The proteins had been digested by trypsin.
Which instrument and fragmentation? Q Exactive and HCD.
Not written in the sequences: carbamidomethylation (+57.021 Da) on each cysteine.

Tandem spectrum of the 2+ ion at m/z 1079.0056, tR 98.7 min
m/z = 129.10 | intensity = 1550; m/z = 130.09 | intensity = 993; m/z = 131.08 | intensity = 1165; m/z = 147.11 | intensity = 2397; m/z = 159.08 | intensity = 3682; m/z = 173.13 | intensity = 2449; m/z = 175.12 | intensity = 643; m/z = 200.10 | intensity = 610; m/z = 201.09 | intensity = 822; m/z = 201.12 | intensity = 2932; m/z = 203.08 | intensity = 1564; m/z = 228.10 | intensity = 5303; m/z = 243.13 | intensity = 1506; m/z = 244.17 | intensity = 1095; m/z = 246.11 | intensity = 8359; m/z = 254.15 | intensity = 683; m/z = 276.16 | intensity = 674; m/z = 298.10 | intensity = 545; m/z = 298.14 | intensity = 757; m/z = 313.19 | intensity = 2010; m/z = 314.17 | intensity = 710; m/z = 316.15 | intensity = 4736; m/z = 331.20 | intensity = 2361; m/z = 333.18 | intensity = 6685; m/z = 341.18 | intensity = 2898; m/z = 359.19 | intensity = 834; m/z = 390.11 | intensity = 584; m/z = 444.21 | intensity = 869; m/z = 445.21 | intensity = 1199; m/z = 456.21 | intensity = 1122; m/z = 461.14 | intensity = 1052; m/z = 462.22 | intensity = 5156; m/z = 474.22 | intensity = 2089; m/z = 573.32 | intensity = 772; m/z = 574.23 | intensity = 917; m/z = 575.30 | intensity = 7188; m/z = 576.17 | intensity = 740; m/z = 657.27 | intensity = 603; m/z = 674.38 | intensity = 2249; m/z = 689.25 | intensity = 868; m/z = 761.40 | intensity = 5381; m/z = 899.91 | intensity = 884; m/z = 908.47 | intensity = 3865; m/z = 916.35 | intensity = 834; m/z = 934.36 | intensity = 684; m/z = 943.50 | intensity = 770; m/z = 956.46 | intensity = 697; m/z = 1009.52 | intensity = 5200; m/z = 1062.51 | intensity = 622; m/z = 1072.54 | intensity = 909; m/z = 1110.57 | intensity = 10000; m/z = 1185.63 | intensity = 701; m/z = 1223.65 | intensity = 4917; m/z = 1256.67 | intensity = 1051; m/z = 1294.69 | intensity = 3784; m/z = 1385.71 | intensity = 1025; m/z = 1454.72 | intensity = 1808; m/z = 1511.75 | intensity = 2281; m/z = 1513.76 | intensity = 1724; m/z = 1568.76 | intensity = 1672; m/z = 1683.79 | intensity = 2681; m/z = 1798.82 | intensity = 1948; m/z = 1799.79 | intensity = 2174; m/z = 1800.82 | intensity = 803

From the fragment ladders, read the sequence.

At charge 2+, a precursor m/z of 1079.0056 gives a neutral mass of 2155.997 Da.

Starting from water plus a proton (19.018), the y series reads from the C-terminus:
y1 147.11: +128.09 = K
y2 276.16: +129.05 = E
y3 333.18: +57.02 = G
y4 462.22: +129.04 = E
y5 575.30: +113.08 = L/I
y6 674.38: +99.08 = V
y7 761.40: +87.02 = S
y8 908.47: +147.07 = F
y9 1009.52: +101.05 = T
y10 1110.57: +101.05 = T
y11 1223.65: +113.08 = L/I
y12 1294.69: +71.04 = A
y13 1454.72: +160.03 = C(+57.02)
y14 1511.75: +57.03 = G
y15 1568.76: +57.01 = G
y16 1683.79: +115.03 = maybe D
y17 1798.82: +115.03 = D
Beyond the last y ion, up to the whole peptide (MH+): 358.18 = an unread stretch

The b series is read from the N-terminus and starts from a proton (1.007):
b2 159.08: +158.07 = maybe A + S, or G + T; order not shown
b3 246.11: +87.03 = S
b4 359.19: +113.08 = L/I
b5 474.22: +115.03 = D
b? 934.36: +460.14 = an unread stretch

Partial sequence: {158.07}SLD{115.03}GGCALTTFSVLEGEK. L is written for L/I.

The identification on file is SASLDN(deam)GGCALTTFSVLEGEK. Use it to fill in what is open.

SA accounts for the 158.07 gap (calc. 158.069).
N(deam) accounts for the 115.03 gap (calc. 115.027).
Total: 2155.994 Da calculated, 2155.997 Da from the precursor.

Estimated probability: 99%
Peak assignments:
147.11,y1
276.16,y2
333.18,y3
462.22,y4
575.30,y5
674.38,y6
761.40,y7
908.47,y8
1009.52,y9
1110.57,y10
1223.65,y11
1294.69,y12
1454.72,y13
1511.75,y14
1568.76,y15
1683.79,y16
1798.82,y17
899.91,y17^2
956.46,y18^2
159.08,b2
246.11,b3
359.19,b4
474.22,b5
934.36,b10
129.10,y1-H2O
130.09,y1-NH3
316.15,y3-NH3
444.21,y4-H2O
228.10,b3-H2O
341.18,b4-H2O
456.21,b5-H2O
916.35,b10-H2O
131.08,a2
331.20,a4
173.13,internal-SL-CO
201.12,internal-SL
243.13,internal-LE
390.11,internal-N(deam)GGC